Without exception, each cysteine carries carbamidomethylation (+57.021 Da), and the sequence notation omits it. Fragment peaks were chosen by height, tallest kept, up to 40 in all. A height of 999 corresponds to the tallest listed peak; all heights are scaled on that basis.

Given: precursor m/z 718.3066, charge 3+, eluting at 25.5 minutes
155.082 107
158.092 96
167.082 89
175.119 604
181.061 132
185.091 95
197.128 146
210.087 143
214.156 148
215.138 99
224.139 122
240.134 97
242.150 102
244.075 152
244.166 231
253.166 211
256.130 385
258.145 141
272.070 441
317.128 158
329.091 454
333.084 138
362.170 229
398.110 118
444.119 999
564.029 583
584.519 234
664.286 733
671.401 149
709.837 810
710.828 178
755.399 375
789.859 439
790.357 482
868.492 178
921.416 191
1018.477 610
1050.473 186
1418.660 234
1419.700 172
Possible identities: {"ECGDLCPGTLEEKPMCEK": "90%"}
Mods: only the fixed ones | Formula: C86H141N23O33S4 | Theoretical neutral mass: 2151.8945 Da | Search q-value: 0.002 | Precursor neutral mass: 2151.898 Da | Residues the ladder does not order: E1-L5, P7-L10, E12-K13, P14-K18
Peak annotations: 155.082 -> int. PG, 197.128 -> int. TL-H2O, 210.087 -> y3-NH3++, 215.138 -> int. TL, 256.130 -> int. PGT, 258.145 -> y2-H2O, 272.070 -> b2-H2O, 329.091 -> b3-H2O, 444.119 -> b4-H2O, 664.286 -> y5, 709.837 -> y12++, 789.859 -> y13++, 790.357 -> y13++ isotope, 921.416 -> y7, 1050.473 -> y8, 1418.660 -> y12

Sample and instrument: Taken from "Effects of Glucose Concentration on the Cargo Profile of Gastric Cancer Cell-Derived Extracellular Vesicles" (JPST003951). Source species: Mus musculus. The sample: strain: GAN-KP gastric cancer cells; material: extracellular vesicles from conditioned medium. Proteins were digested with trypsin. Source instrument: Q Exactive.